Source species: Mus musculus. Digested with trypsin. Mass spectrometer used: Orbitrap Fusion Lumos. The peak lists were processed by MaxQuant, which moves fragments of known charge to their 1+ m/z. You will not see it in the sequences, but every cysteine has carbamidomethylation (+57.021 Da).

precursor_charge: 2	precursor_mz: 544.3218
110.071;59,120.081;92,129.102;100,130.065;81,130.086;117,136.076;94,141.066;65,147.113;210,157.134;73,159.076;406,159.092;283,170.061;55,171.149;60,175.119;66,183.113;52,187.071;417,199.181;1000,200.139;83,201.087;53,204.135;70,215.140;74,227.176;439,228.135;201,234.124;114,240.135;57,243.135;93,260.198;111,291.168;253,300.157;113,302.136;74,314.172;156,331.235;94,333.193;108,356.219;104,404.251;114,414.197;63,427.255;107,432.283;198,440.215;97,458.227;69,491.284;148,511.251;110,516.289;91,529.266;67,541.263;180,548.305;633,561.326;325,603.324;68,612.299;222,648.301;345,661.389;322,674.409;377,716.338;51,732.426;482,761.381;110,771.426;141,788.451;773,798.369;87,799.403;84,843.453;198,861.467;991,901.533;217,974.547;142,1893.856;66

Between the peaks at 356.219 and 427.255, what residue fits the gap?
A residue mass of 71.037, that of alanine (A), matches the observed gap of 71.036.

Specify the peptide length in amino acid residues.
Residue count: 11.

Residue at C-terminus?
K (lysine).

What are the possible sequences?
  LLEAIGSLSGK, probability 0.99

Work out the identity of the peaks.
- y1 +K, 147.113
- y2 +G, 204.135
- y3 +S, 291.168
- y4 +L, 404.251
- y5 +S, 491.284
- y6 +G, 548.305
- y7 +I, 661.389
- y8 +A, 732.426
- y9 +E, 861.467
- y10 +L, 974.547
- b2 +LL, 227.176
- b3 +E, 356.219
- b4 +A, 427.255
- y1-H2O, 129.102
- y1-NH3, 130.086
- y9-H2O, 843.453
- a2, 199.181
- internal-EA, 201.087
- internal-LE-CO, 215.140
- internal-LE, 243.135
- internal-LEA, 314.172

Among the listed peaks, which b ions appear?
b2, b3 and b4.